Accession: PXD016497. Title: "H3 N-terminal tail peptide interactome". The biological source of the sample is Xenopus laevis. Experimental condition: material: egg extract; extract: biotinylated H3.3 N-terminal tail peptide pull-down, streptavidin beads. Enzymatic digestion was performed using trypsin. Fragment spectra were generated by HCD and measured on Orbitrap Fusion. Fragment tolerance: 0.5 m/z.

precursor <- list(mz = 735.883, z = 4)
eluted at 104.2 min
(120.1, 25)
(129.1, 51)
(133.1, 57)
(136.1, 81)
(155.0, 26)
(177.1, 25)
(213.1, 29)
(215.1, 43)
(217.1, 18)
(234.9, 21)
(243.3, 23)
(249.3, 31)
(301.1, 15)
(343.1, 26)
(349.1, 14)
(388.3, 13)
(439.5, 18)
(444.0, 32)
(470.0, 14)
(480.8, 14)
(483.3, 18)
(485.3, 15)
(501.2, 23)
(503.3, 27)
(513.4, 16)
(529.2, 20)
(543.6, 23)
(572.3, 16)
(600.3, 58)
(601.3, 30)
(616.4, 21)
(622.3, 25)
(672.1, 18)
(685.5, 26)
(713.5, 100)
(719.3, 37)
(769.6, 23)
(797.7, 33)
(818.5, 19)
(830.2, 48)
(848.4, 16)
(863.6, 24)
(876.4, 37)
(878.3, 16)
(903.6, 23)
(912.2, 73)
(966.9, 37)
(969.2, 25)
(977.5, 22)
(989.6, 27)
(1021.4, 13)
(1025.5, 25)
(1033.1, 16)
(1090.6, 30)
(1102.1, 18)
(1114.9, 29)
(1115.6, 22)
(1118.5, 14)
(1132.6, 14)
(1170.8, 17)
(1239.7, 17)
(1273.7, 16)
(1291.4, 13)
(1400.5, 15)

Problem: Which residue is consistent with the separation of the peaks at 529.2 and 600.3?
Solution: The residue mass of alanine (A) is 71.0, which matches the gap of 71.1.

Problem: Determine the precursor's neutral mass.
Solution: Mass (neutral) 2939.503 Da, computed as (m/z − 1.00728) × 4.

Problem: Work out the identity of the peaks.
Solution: 388.3: y3 +LKK | 503.3: y4 +D | 616.4: y5 +L | 1025.5: y8 +FDF | 513.4: y8 2+ | 1239.7: y10 +DV | 863.6: y13 2+ +WHY | 912.2: y14 2+ +P | 1033.1: y16 2+ +LE | 1114.9: y17 2+ +Y | 529.2: b5 | 600.3: b6 +A | 713.5: b7 +I | 876.4: b8 +Y | 989.6: b9 +L | 1118.5: b10 +E | 485.3: y4-H2O | 1090.6: a10 | 129.1: a1 or y1-H2O | 120.1: imm F | 136.1: imm Y | 601.3: b6 isotope

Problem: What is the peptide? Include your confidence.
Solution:
* RPGAFAIYLEPWHYDVFDFLDLKK	99%

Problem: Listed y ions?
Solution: y3, y4, y5, y8, y10, y13, y14, y16 and y17.

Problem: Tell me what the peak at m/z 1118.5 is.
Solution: What appears at m/z 1118.5 is b10, namely the first 10 residues (RPGAFAIYLE), charge 1+.

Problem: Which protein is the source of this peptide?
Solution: Ribonucleoside-diphosphate reductase (rrm1.L, Q6GM88), residues 293 to 316 (not unique: other genes encoding it, 2).

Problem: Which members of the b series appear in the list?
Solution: b5, b6, b7, b8, b9 and b10.